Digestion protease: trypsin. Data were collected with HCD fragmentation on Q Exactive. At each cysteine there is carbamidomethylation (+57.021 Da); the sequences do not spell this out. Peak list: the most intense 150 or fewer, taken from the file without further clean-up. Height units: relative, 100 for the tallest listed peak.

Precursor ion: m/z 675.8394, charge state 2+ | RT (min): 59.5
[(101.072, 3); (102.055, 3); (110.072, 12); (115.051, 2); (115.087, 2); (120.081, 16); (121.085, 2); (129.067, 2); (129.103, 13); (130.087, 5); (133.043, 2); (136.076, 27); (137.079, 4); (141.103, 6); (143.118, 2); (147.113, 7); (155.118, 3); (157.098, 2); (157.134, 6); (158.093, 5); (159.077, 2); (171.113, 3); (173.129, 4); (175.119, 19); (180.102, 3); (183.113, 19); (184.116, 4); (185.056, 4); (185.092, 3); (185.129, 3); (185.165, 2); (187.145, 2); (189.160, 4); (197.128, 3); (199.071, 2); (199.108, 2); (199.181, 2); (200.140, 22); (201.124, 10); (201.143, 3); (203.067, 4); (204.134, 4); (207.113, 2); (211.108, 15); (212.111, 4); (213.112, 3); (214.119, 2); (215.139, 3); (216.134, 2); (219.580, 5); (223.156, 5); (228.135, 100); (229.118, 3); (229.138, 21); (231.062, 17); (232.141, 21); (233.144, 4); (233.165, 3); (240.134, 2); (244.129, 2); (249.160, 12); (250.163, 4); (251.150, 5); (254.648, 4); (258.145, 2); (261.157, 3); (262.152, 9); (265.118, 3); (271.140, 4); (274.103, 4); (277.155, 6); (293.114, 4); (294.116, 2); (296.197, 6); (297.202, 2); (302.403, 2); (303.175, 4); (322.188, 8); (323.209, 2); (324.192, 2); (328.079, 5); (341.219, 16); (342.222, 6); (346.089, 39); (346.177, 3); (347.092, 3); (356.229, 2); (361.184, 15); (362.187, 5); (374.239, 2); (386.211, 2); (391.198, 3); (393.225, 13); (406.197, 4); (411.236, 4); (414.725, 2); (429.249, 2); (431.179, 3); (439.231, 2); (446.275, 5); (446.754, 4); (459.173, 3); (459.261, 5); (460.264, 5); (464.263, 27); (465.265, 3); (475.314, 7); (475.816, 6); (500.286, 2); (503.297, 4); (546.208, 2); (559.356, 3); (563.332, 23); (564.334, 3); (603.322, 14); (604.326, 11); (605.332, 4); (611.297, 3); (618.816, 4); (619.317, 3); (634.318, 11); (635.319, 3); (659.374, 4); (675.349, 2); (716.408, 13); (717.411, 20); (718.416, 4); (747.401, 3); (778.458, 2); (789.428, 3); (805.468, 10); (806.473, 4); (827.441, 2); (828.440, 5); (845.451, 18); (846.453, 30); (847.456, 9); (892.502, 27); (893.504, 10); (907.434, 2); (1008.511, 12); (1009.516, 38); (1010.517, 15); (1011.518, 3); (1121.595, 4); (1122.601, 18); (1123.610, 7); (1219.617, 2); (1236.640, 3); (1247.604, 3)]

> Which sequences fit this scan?
DDDLSK[GG]VAAFR [high, 99%]

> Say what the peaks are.
175.119: y1
322.188: y2
393.225: y3
464.263: y4
563.332: y5
805.468: y6
892.502: y7
446.754: y7^2
503.297: y8^2
231.062: b2
346.089: b3
459.173: b4
546.208: b5
158.093: y1-NH3
328.079: b3-H2O
203.067: a2
431.179: a4
411.236: int SK[GG]V-H2O
429.249: int SK[GG]V
500.286: int SK[GG]VA
120.081: Imm-F
121.085: Imm-F isotope
347.092: b3 isotope
465.265: y4 isotope
564.334: y5 isotope
806.473: y6 isotope
893.504: y7 isotope

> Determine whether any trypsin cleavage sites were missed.
There are none.

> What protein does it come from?
Phosphatidylinositol-3-phosphate phosphatase MTMR1 (MTMR1, Q13613), residues 273 to 283.

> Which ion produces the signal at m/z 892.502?
m/z 892.502 represents y7, namely the last 7 residues (SKVAAFR), charge 1+.